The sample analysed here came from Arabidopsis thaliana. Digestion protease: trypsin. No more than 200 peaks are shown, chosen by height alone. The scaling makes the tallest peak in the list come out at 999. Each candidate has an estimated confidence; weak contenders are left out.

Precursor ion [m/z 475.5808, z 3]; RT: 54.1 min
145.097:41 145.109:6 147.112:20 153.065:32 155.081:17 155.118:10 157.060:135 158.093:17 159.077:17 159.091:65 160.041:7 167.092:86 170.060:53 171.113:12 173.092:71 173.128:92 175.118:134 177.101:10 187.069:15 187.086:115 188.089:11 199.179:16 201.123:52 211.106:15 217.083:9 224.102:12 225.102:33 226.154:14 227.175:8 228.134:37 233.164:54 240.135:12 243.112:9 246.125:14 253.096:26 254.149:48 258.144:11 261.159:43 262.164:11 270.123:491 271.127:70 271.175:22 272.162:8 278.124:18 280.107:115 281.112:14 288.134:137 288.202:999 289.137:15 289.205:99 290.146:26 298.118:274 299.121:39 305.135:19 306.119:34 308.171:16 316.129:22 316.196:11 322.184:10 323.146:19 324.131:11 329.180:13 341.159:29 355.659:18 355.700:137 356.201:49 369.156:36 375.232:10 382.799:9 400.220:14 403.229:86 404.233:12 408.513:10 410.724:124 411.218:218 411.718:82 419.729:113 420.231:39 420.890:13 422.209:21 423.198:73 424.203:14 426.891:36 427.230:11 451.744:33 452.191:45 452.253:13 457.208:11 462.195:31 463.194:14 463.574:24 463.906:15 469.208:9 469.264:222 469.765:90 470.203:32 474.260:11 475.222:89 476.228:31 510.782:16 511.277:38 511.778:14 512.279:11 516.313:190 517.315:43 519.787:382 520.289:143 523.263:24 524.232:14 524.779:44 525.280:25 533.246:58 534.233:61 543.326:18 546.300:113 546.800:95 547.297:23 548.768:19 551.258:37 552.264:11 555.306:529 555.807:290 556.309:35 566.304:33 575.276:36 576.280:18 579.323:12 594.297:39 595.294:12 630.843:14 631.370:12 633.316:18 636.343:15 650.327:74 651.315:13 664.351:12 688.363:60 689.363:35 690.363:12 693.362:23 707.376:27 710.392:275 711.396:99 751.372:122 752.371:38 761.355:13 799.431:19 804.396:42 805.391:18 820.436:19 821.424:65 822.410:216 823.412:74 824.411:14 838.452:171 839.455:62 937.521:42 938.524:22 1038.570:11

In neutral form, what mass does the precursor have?
(m/z − 1.00728) × 3 = 1423.721 Da.

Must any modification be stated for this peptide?
Reportable modification: yes; carbamidomethylation on H7.

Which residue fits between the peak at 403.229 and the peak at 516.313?
Subtraction gives 113.084, which matches the residue mass of leucine or isoleucine (L/I) (113.084).

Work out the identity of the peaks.
  145.10 int. AT-CO
  155.08 int. AT-H2O
  158.09 y1-NH3
  159.09 immonium W
  173.09 int. AT
  173.13 int. TV-CO
  175.12 y1
  201.12 int. TV
  228.13 int. VQ
  254.15 int. ATV-H2O
  271.18 y2-NH3
  272.16 int. ATV
  288.13 a2
  288.20 y2
  289.14 a2 isotope
  289.21 y2 isotope
  298.12 b2-H2O
  299.12 b2-H2O isotope
  308.17 int. H(cam)L
  316.13 b2
  323.15 int. QH(cam)
  329.18 int. TVQ
  355.70 y5++
  356.20 y5++ isotope
  369.16 b3-H2O
  400.22 int. ATVQ
  403.23 y3
  404.23 y3 isotope
  410.72 y6-H2O++
  411.22 y6-NH3++
  411.72 y6-NH3++ isotope
  419.73 y6++
  420.23 y6++ isotope
  423.20 int. H(cam)LD
  424.20 int. H(cam)LD isotope
  469.26 y7++
  469.77 y7++ isotope
  470.20 b4-H2O
  510.78 y8-H2O++
  511.28 y8-NH3++
  511.78 y8-NH3++ isotope
  512.28 y8-NH3++ 2nd isotope
  516.31 y4
  517.32 y4 isotope
  519.79 y8++
  520.29 y8++ isotope
  523.26 int. TVQH(cam)
  546.30 y9-H2O++
  546.80 y9-H2O++ isotope
  547.30 y9-H2O++ 2nd isotope
  551.26 int. QH(cam)LD
  552.26 int. QH(cam)LD isotope
  555.31 y9++
  555.81 y9++ isotope
  556.31 y9++ 2nd isotope
  693.36 y5-NH3
  710.39 y5
  711.40 y5 isotope
  820.44 y6-H2O
  821.42 y6-NH3
  838.45 y6
  839.46 y6 isotope
  937.52 y7
  938.52 y7 isotope
  1038.57 y8

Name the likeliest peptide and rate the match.
EWATVQH(cam)LDLR
Confidence: 90%
Alternative assignments: none